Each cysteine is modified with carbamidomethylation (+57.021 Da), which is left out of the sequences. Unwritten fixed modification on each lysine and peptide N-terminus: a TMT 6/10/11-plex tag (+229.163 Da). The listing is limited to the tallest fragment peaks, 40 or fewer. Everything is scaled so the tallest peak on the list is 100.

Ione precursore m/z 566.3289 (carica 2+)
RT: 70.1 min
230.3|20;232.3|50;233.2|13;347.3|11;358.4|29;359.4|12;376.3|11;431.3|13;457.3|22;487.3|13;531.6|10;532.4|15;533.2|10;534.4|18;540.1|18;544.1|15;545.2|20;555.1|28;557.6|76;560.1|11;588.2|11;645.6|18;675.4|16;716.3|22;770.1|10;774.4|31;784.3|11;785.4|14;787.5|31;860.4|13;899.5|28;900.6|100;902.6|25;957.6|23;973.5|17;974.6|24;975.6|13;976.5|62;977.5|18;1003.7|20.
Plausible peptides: {"QVMQALGR": "99%"}
PTMs: only the fixed ones; Chemical formula: C45[13C]4H87N14[15N]O13S; Precursor mass error: -0.0 ppm; Matched intensity: 43%; Cleavages seen: 6 of 7; Protein: Dynein heavy chain, cytoplasmic (PAPYR_1884, A0ABQ8UVI2); Position in protein: 577-584; Protein's organism: Paratrimastix pyriformis; Measured neutral mass: 1130.643 Da; Order taken from the database: M3-Q4
Peak labels:
y2: 232.3
b1: 358.4
b2: 457.3
prec-H2O^2: 557.6
y6: 675.4
b4: 716.3
y7: 774.4
b5: 787.5
b6: 900.6
b7: 957.6

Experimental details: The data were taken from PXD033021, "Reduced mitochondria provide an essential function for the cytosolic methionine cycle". Sample: Paratrimastix pyriformis. Sample conditions: material: cells; tmt channels: differential centrifugation subcellular fractions (LOPIT). Protease for the digest: trypsin. How were the spectra acquired? On Orbitrap Fusion, using CID. The fragment scans are low resolution (about ±0.5 m/z).